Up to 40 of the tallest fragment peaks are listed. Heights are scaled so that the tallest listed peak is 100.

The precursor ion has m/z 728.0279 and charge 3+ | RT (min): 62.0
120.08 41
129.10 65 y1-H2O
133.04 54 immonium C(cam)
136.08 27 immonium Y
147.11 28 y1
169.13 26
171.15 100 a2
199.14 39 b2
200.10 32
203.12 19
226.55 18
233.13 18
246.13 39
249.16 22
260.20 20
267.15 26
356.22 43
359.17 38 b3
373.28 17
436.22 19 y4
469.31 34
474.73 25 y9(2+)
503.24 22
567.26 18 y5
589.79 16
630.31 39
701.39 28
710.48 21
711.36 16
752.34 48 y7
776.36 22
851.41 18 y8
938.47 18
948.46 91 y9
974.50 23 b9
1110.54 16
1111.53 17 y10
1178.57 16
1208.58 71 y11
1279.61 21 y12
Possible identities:
#1 VVC(cam)LSTDKAPYPVNAMGMTK (confidence 99%)
Modifications: carbamidomethylation on C3
Molecular formula: C94H156N24O29S3
Calculated mass: 2181.0632 Da
Backbone bonds with an ion: 11 of 19
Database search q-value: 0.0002
Precursor neutral mass: 2181.062 Da
Residues whose order the peaks leave open: L4-K8, N14-A15, G17-T19

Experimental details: Biological source: Fervidobacterium pennivorans DSM 9078. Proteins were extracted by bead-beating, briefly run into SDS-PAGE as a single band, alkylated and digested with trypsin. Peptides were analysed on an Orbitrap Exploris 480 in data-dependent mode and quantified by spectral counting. The sample: strain: DSM 9078; genome: CP003260. For digestion, trypsin was used. Instrument of acquisition: Orbitrap Exploris 480.